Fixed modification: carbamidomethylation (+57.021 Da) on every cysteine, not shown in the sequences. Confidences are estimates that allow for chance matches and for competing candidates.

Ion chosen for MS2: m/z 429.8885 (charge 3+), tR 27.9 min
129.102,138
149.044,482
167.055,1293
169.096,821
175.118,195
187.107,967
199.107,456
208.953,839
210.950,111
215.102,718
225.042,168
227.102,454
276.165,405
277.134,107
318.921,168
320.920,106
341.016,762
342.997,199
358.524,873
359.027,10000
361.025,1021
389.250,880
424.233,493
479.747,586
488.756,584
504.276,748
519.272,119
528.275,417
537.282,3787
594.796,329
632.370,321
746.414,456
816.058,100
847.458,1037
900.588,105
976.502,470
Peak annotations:
mz,ion
175.118,y1
276.165,y2
389.250,y3
504.276,y4
632.370,y5
746.414,y6
847.458,y7
424.233,y7++
976.502,y8
488.756,y8++
537.282,y9++
358.524,y9+++
594.796,y10++
215.102,b2
479.747,y8-H2O++
528.275,y9-H2O++
187.107,a2
199.107,int(PE-CO)
227.102,int(PE)
Ranking:
- VDPETNKN[Deamidated]ITR, 99%
Chemical formula: C53H90N16O21; Monoisotopic mass: 1286.6466 Da; Backbone bonds with an ion: 10 of 10; Residues whose order the peaks leave open: none

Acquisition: Sampled organism(s): Homo sapiens. The sample was digested using trypsin. Fragmentation was done with HCD.